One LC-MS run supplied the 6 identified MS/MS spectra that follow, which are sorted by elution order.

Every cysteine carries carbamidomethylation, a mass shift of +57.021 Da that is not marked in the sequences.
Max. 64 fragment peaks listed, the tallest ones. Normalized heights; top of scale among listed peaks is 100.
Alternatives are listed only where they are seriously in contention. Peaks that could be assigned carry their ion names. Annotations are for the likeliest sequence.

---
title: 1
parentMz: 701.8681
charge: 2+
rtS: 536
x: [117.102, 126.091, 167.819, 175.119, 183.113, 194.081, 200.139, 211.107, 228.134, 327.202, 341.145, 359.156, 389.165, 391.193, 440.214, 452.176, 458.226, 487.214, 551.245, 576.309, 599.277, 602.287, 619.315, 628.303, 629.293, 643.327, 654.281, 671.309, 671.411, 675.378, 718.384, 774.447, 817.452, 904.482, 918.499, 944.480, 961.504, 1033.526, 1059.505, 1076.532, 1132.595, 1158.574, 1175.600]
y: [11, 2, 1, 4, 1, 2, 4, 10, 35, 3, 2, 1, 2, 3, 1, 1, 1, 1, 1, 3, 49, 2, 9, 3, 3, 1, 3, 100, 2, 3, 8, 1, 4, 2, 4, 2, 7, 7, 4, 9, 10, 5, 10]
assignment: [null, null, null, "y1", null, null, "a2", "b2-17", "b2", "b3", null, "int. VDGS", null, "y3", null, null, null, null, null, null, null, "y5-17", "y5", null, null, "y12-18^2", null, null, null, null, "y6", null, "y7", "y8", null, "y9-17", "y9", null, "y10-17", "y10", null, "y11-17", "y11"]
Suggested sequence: VQVDGSVVGK(carb)SER - good
Modifications: carbamylation on K10; Error: +0.3 ppm; Bonds covered: 9 of 12; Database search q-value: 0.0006; Order not shown by the fragments: V1-Q2, G9-K10, S11-E12

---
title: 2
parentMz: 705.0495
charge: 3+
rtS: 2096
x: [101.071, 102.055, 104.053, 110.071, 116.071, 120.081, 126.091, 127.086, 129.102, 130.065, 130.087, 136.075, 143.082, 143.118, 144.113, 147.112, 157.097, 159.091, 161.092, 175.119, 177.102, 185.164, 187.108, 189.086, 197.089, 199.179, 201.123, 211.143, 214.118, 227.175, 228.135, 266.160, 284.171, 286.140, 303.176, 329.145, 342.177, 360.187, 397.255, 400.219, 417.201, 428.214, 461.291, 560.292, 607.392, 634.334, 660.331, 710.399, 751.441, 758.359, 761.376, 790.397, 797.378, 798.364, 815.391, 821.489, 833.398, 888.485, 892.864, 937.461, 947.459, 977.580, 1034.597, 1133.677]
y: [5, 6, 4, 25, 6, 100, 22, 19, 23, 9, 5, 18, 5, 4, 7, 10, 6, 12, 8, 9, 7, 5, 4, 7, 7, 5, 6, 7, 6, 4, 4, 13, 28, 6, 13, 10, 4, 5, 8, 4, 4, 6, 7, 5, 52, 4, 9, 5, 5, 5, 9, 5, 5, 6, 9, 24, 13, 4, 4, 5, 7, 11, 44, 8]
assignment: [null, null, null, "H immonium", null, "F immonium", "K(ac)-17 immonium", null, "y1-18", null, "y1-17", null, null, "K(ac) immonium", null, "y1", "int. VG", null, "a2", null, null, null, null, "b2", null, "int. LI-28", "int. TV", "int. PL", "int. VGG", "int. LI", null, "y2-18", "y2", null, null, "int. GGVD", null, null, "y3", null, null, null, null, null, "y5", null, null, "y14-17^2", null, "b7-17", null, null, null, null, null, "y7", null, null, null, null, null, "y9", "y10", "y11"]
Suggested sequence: STK(ac)TN(deam)TVGFVGGVDVPLIHK as its M+1 isotope - good
Modifications: acetylation on K3 and deamidation on N5; Bonds covered: 9 of 19; Order not shown by the fragments: S1-T2, K3-F9, G12-V13, D14-V15, P16-L17

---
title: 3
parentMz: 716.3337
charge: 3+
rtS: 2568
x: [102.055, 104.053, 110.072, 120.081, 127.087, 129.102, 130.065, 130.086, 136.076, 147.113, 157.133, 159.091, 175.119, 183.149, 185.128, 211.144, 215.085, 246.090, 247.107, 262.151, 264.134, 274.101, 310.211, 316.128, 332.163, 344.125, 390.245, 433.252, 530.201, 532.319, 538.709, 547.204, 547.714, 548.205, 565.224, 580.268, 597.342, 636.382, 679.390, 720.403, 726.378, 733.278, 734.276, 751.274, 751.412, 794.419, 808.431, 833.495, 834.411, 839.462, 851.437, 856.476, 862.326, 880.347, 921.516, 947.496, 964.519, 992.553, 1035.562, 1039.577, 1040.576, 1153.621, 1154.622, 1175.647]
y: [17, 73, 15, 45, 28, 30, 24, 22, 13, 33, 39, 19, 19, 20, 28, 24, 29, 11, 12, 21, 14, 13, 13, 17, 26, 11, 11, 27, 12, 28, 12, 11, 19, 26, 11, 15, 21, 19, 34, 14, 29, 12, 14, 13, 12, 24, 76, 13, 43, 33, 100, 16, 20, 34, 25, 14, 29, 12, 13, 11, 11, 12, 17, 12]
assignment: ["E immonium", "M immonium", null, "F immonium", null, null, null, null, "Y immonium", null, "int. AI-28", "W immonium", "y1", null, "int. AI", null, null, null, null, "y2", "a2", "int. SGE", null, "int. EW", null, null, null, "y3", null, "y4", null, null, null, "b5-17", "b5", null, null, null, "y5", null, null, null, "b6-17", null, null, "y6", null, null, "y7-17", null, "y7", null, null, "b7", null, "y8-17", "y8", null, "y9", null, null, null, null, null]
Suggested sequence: QYSGEWEMTAIGDFVK(carb)SR - good
Modifications: carbamylation on K16; Error: +0.1 ppm; Bonds covered: 11 of 17; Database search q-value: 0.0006; Order not shown by the fragments: Q1-E5, W6-E7, M8-T9

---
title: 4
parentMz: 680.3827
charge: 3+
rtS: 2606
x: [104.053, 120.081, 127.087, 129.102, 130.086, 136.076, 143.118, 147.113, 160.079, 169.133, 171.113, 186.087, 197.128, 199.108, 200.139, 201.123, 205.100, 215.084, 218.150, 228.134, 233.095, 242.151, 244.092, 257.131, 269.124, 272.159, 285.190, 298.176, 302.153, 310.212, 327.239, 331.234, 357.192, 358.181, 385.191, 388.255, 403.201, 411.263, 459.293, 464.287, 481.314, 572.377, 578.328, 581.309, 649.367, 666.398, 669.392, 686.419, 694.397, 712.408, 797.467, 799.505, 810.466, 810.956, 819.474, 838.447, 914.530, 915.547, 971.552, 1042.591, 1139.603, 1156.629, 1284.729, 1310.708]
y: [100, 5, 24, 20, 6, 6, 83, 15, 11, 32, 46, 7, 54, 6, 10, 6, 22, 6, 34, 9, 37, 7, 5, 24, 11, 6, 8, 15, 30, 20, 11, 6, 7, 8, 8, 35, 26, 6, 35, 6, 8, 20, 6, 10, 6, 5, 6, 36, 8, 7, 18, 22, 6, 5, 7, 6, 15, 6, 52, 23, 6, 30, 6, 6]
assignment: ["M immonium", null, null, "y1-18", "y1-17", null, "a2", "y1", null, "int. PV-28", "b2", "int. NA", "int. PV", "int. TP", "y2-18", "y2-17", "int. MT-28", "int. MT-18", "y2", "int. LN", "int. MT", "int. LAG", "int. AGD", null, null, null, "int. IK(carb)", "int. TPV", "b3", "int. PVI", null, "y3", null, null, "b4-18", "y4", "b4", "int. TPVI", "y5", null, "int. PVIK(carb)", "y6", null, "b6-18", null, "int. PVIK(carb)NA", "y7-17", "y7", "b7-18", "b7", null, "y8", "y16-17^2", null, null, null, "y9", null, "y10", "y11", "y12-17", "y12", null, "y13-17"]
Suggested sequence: GLMTPVIK(carb)NAGDLNLAGIAK - good
Modifications: carbamylation on K8; Error: +0.9 ppm; Bonds covered: 16 of 19; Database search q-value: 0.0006; Order not shown by the fragments: G1-L2, P5-I7

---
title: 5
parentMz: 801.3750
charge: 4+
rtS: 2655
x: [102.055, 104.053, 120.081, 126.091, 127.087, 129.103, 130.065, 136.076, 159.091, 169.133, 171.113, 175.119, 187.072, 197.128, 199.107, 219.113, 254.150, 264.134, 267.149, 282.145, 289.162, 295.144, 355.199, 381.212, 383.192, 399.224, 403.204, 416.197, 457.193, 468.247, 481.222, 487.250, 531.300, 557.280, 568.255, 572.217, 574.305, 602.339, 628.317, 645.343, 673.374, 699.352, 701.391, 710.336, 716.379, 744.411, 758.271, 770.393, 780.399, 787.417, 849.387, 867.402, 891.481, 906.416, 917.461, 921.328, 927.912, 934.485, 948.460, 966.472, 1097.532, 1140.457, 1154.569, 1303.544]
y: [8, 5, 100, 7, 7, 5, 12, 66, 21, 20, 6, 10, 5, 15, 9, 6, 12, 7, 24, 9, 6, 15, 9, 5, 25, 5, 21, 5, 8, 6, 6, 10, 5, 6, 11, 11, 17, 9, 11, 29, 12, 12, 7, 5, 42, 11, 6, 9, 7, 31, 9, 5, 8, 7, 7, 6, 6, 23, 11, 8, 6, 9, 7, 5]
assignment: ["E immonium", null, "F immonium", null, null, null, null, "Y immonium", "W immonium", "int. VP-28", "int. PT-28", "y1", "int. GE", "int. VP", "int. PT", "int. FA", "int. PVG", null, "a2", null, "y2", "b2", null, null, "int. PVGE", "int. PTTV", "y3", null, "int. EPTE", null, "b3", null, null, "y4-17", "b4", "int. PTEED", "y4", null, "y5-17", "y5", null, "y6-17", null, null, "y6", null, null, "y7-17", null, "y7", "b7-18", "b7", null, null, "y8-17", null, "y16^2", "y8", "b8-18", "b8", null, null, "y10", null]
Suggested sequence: FFWSPTTVPVGEPTEEDEGYFAAAK(carb)NNR - good
Modifications: carbamylation on K25; Error: +0.9 ppm; Bonds covered: 15 of 27; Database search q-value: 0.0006; Order not shown by the fragments: P5-T7, P9-E12, P13-E18, G19-Y20

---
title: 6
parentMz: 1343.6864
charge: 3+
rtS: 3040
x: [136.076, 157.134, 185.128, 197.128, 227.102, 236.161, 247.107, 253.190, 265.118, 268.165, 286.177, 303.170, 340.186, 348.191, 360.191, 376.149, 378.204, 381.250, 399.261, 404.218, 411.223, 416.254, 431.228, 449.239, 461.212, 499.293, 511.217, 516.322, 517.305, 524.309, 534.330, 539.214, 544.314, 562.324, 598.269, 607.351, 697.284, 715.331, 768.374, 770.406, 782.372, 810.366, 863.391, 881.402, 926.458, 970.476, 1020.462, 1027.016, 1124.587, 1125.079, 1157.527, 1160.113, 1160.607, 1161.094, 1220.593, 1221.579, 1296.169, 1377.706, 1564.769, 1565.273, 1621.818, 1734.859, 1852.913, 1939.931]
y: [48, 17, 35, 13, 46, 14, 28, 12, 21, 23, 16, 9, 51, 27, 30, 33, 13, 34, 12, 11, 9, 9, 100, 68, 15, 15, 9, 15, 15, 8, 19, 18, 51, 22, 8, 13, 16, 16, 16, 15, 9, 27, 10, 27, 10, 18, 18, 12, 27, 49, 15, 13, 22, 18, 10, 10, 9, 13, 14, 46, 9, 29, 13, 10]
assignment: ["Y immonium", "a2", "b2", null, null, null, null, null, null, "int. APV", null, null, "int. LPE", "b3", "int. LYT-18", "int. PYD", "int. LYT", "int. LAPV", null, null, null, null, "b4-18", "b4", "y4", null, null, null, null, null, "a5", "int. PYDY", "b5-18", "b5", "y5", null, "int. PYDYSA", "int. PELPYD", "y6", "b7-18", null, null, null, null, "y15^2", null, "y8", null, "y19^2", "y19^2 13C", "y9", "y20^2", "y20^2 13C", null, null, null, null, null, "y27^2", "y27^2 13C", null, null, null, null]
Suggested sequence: ALYTLPELPYDYSALAPVISPEIIELHHDK(ac)HHAAY - good
Modifications: acetylation on K30; Error: +0.3 ppm; Bonds covered: 13 of 34; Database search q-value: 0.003; Order not shown by the fragments: A1-L2, P6-L8, P9-L15, P17-S20, P21-L26, H28-D29, H32-Y35

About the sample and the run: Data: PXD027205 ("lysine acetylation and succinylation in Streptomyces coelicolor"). Sample species: Streptomyces coelicolor. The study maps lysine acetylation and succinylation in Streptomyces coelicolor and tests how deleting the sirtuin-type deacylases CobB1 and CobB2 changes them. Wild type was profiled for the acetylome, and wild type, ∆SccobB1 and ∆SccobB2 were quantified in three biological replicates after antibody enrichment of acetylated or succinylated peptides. Mycelium from TSB with 50 mM glucose was lysed in urea buffer with deacetylase inhibitors, TCA-precipitated and trypsin-digested. Acetyl- or succinyl-lysine peptides were enriched with antibody beads and run by nanoLC-MS/MS, data-dependent top 20, on a Q Exactive Orbitrap. Conditions of this sample: strain: M145; material: mycelium cells; medium: TSB with 50 mM glucose; time: log phase, 2 days. The digesting enzyme was trypsin. MS/MS on Q Exactive HF-X, fragmentation by HCD.